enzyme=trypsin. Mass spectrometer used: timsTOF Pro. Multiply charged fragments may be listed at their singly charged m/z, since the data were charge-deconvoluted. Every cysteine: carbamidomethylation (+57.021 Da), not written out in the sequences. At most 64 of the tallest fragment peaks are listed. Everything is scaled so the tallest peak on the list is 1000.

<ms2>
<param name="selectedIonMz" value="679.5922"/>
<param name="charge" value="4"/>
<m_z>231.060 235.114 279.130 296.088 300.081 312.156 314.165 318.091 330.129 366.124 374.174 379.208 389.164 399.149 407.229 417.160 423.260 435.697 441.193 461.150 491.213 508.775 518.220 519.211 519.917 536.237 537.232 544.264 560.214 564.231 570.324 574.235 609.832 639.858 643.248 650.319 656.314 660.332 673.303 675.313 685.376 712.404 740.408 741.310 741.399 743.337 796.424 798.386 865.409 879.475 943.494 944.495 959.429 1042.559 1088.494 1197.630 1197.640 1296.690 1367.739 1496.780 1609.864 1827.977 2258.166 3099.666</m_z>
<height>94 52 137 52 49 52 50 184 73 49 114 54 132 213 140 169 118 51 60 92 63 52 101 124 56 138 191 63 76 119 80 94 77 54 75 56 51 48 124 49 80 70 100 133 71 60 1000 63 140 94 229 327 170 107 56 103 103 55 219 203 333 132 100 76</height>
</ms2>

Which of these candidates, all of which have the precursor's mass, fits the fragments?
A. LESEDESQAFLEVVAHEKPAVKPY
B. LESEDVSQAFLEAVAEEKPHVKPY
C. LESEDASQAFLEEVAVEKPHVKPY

B fits best.

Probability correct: 99%
Assigned peaks: y2 at 279.130, b3-H2O at 312.156, AEE internal at 330.129, y3 at 407.229, b4-H2O at 441.193, ESED internal at 461.150, b5 at 574.235, y11-H2O²⁺ at 639.858, b6 at 673.303, y6 at 740.408, y14-H2O²⁺ at 796.424, b9 at 959.429, b10-H2O at 1088.494, y10 at 1197.630, y11 at 1296.690, y12 at 1367.739, y13 at 1496.780, y14 at 1609.864, y16 at 1827.977